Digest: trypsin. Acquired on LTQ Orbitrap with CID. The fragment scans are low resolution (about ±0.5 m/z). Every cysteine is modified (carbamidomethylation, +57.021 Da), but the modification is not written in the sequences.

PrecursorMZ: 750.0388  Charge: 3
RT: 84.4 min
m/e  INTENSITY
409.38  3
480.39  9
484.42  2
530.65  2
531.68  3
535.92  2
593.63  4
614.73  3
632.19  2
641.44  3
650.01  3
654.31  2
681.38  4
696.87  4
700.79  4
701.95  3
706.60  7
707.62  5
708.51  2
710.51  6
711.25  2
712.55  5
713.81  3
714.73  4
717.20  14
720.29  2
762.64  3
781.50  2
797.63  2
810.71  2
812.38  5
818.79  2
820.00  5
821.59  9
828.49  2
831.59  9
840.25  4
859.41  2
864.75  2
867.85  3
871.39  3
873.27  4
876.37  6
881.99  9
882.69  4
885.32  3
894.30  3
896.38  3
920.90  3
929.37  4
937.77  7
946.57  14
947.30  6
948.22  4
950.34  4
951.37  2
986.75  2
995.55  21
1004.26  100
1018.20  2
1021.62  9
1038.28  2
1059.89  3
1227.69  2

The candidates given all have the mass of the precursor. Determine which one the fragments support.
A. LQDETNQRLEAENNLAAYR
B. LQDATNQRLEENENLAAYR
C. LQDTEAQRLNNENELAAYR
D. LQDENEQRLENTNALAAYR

A, LQDETNQRLEAENNLAAYR. Matched fragment ions of the b and y series: 20 for A, 12 for B, 12 for C and 10 for D.

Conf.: secure, 99%
Peak annotations: y3+ = 409.38; y4+ = 480.39; b11++ = 650.01; y12++ = 710.51; y7+ = 821.59; y14++ = 831.59; y15++ = 881.99; y16++ = 946.57; y17++ = 1004.26; y9+ = 1021.62; b10+ = 1227.69